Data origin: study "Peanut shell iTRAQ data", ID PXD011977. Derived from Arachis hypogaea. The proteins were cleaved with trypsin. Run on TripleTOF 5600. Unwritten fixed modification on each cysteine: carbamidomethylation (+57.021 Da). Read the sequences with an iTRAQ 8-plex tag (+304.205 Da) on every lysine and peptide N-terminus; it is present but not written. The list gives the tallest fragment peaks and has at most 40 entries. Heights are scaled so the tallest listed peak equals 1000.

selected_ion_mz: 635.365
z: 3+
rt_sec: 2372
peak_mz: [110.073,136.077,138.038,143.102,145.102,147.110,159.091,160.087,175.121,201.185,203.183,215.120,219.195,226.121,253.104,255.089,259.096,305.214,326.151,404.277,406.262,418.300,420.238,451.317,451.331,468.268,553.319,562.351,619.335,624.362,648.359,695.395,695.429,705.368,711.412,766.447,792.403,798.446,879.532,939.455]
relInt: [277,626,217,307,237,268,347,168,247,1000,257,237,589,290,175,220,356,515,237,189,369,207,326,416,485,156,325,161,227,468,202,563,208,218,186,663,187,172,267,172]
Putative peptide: TFAAALVQSMEK, 0.99
Mods: only the fixed ones
Monoisotopic mass: 1903.0698 Da
Explained intensity: 32%
Cleavages seen: 9 of 11
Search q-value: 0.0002
Measured neutral mass: 1903.073 Da
Peaks accounted for: cleaved tag 305.214, b(1) 406.262, y(1) 451.317, b(2) 553.319, y(2)-H2O 562.351, b(3) 624.362, b(4) 695.395, y(3) 711.412, b(5) 766.447, y(4) 798.446, b(6) 879.532